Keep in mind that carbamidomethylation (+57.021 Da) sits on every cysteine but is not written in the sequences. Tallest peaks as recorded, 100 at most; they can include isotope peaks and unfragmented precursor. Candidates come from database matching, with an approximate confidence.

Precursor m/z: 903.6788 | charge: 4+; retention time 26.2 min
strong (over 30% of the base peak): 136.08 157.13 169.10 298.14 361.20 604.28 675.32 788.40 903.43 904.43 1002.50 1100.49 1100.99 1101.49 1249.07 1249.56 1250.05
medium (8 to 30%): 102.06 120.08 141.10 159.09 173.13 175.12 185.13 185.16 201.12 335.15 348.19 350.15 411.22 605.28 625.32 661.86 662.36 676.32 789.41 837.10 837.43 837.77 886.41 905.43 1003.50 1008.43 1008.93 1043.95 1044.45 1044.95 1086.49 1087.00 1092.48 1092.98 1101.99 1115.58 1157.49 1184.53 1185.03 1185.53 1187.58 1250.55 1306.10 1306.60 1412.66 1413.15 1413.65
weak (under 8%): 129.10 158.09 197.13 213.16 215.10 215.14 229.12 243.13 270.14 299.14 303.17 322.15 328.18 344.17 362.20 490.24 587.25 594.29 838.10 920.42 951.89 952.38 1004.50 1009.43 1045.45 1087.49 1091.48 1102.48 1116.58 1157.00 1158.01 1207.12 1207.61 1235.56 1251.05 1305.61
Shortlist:
  AIYWNDDDKGTTYREEEIPAELVDLANEWR 90%
Mods: none
Molecular formula: C160H235N41O55
Theoretical neutral mass: 3610.6852 Da
Precursor error: +0.2 ppm
Order not fixed by the main ion series: A1-I2, W4-E17, P19-A20, V23-D24
Fragment annotation:
* 102.06 = immonium E
* 136.08 = immonium Y
* 141.10 = int(PA-CO)
* 157.13 = a2
* 158.09 = y1-NH3
* 159.09 = immonium W
* 169.10 = int(PA)
* 175.12 = y1
* 185.13 = b2
* 185.16 = int(LV-CO)
* 201.12 = int(DL-CO)
* 213.16 = int(LV)
* 215.10 = int(VD)
* 215.14 = int(EI-CO)
* 229.12 = int(DL)
* 243.13 = int(EI)
* 298.14 = int(PAE)
* 299.14 = int(PAE) iso1
* 322.15 = int(YW-CO)
* 328.18 = int(LVD)
* 344.17 = y2-NH3
* 348.19 = b3
* 350.15 = int(YW)
* 361.20 = y2
* 362.20 = y2 iso1
* 411.22 = int(EIPA)
* 490.24 = y3
* 587.25 = y4-NH3
* 604.28 = y4
* 605.28 = y4 iso1
* 625.32 = int(PAELVD)
* 675.32 = y5
* 676.32 = y5 iso1
* 788.40 = y6
* 789.41 = y6 iso1
* 886.41 = y7-NH3
* 1002.50 = y8
* 1003.50 = y8 iso1
* 1004.50 = y8 iso2
* 1043.95 = b17++
* 1044.45 = b17++ iso1
* 1044.95 = b17++ iso2
* 1045.45 = b17++ iso3
* 1091.48 = b18-H2O++
* 1100.49 = b18++
* 1100.99 = b18++ iso1
* 1101.49 = b18++ iso2
* 1101.99 = b18++ iso3
* 1115.58 = y9
* 1116.58 = y9 iso1
* 1184.53 = b20++
* 1185.03 = b20++ iso1
* 1185.53 = b20++ iso2
* 1249.07 = b21++
* 1249.56 = b21++ iso1
* 1250.05 = b21++ iso2
* 1250.55 = b21++ iso3
* 1305.61 = b22++

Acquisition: Cleavage enzyme: trypsin. Peptides were fragmented with HCD and the spectra were recorded on Q Exactive HF.